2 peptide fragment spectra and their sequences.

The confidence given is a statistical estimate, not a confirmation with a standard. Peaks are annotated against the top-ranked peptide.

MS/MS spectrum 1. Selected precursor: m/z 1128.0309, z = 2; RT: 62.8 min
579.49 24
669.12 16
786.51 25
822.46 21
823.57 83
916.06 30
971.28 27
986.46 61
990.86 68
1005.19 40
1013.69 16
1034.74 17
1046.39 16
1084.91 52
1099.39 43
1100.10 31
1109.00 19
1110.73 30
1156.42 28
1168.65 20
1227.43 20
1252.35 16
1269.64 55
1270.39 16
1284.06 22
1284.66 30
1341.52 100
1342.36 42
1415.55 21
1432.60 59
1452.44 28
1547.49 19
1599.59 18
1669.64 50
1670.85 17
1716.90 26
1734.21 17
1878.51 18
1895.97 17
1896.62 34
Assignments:
y5 579.49
y7 823.57
y8 986.46
y9 1099.39
y10 1227.43
y11 1284.66
y12 1341.52
y15 1669.64
y17²⁺ 990.86
b6 786.51
b8 971.28
b10 1156.42
b11 1269.64
b12 1432.60
b13 1547.49
b16 1896.62
b11-NH3 1252.35
b12-NH3 1415.55
y12 M+1 1342.36
Peptide matches: {"TC[+71.0371]FYAEQGGQIYDEGYLVK": "90%"}

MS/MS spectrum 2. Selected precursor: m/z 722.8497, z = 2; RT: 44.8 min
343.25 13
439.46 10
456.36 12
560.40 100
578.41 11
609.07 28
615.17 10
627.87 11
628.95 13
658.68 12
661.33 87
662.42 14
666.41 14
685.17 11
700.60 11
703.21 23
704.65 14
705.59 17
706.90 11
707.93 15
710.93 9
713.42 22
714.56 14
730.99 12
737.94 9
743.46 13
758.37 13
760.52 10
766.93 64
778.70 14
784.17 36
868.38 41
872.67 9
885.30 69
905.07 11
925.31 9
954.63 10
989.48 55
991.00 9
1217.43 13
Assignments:
y4 560.40
y5 661.33
y6 760.52
y8 989.48
y10 1217.43
b3 343.25
b4 456.36
b6 685.17
b7 784.17
b8 885.30
y6-NH3 743.46
b8-NH3 868.38
y5 M+1 662.42
Peptide matches: {"NIDINDVTPNC[+71.0371]R": "90%"}

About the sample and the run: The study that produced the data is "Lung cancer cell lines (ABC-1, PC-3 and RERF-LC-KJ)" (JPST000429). The sample derives from Homo sapiens. Protein digestion was performed with trypsin. Instrument = LTQ Orbitrap; fragmentation = CID. Fragment m/z values are accurate only to about 0.5.